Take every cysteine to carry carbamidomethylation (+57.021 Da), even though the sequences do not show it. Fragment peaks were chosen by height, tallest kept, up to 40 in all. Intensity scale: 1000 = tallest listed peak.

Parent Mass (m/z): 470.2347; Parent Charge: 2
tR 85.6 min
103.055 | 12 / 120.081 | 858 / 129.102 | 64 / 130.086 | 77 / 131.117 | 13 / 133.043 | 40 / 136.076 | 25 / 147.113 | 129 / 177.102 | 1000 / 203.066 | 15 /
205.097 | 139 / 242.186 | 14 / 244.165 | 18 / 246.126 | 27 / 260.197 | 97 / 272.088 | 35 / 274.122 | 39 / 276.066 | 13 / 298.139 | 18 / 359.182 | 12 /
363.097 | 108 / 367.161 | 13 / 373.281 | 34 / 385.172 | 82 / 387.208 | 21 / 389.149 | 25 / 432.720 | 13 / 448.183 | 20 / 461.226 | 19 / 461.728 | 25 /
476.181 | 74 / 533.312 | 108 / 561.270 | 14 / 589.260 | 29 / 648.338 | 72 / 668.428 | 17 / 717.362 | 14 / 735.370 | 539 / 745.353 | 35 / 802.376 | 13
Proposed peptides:
* GFSDCLLK (confidence 99%)
Elemental formula: C41H66N10O13S
Theoretical neutral mass: 938.4532 Da
Explained intensity: 90%
Bonds covered: 6 of 7
Measured neutral mass: 938.455 Da
Peak identities:
immonium F 120.081
y(1)-H2O 129.102
y(1)-NH3 130.086
immonium C(cam) 133.043
y(1) 147.113
a(2) 177.102
int. SD 203.066
b(2) 205.097
y(2)-H2O 242.186
y(2) 260.197
b(3)-H2O 274.122
int. DC 276.066
y(6)-H2O++ 359.182
int. SDC 363.097
y(3) 373.281
int. CLL 387.208
b(4)-H2O 389.149
y(7)-H2O++ 432.720
precursor-H2O++ 461.226
int. SDCL 476.181
y(4) 533.312
y(5) 648.338
y(6)-H2O 717.362
y(6) 735.370

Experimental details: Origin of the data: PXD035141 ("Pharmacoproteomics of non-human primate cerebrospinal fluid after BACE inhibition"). Sampled organism(s): Macaca mulatta. The sample: material: cerebrospinal fluid. The enzyme used for digestion was trypsin. Acquisition: HCD on Q Exactive.